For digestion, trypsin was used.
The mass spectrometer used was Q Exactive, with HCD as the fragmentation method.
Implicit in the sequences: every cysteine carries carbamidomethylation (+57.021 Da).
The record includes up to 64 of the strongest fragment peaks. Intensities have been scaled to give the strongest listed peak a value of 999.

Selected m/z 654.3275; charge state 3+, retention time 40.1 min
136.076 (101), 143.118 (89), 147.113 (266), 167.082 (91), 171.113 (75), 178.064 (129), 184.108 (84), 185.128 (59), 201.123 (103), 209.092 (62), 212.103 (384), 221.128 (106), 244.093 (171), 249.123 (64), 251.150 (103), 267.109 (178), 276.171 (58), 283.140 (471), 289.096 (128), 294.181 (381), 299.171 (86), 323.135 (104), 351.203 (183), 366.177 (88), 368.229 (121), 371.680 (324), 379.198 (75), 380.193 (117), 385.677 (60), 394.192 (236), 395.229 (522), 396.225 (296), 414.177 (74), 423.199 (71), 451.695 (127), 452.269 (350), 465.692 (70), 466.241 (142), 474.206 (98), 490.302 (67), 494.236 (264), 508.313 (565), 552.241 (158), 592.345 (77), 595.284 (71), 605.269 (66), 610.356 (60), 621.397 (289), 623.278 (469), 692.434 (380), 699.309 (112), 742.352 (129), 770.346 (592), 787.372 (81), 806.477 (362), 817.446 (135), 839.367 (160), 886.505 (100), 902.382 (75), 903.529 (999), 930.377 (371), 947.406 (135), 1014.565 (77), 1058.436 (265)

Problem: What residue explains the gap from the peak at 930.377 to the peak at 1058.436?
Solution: A difference of 128.059 is observed; it matches glutamine (Q), residue mass 128.059.

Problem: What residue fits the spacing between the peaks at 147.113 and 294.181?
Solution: The step is 147.068; phenylalanine (F) has residue mass 147.068 and matches it.

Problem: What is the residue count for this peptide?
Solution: It has 17 residues.

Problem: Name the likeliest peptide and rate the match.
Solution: AGDIHEFCQPNAILTFK
Posterior probability: 99%

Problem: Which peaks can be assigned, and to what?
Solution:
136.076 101 unknown
143.118 89 unknown
147.113 266 y(1)
167.082 91 unknown
171.113 75 unknown
178.064 129 unknown
184.108 84 internal PN-28
185.128 59 internal AI
201.123 103 unknown
209.092 62 unknown
212.103 384 internal PN
221.128 106 internal TF-28
244.093 171 b(3)
249.123 64 internal TF
251.150 103 internal IH
267.109 178 internal HE
276.171 58 y(2)-18
283.140 471 internal PNA
289.096 128 internal CQ
294.181 381 y(2)
299.171 86 internal NAI
323.135 104 unknown
351.203 183 unknown
366.177 88 internal DIH
368.229 121 unknown
371.680 324 unknown
379.198 75 unknown
380.193 117 internal IHE
385.677 60 b(7)(2+)
394.192 236 unknown
395.229 522 y(3)
396.225 296 internal PNAI
414.177 74 internal HEF
423.199 71 internal GDIH
451.695 127 unknown
452.269 350 y(8)(2+)
465.692 70 b(8)(2+)
466.241 142 a(5)
474.206 98 unknown
490.302 67 y(4)-18
494.236 264 b(5)
508.313 565 y(4)
552.241 158 unknown
592.345 77 unknown
595.284 71 a(6)
605.269 66 b(6)-18
610.356 60 internal PNAILT
621.397 289 y(5)
623.278 469 b(6)
692.434 380 y(6)
699.309 112 unknown
742.352 129 a(7)
770.346 592 b(7)
787.372 81 unknown
806.477 362 y(7)
817.446 135 unknown
839.367 160 unknown
886.505 100 y(8)-17
902.382 75 a(8)
903.529 999 y(8)
930.377 371 b(8)
947.406 135 unknown
1014.565 77 y(9)-17
1058.436 265 b(9)

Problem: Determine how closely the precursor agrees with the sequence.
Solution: Using the theoretical m/z of 654.3244, one obtains an error of +4.8 ppm.

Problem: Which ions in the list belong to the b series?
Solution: b3, b5, b6, b7, b8 and b9.

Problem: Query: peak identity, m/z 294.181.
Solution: The m/z 294.181 peak is y(2), meaning the last 2 residues (FK), charge 1+.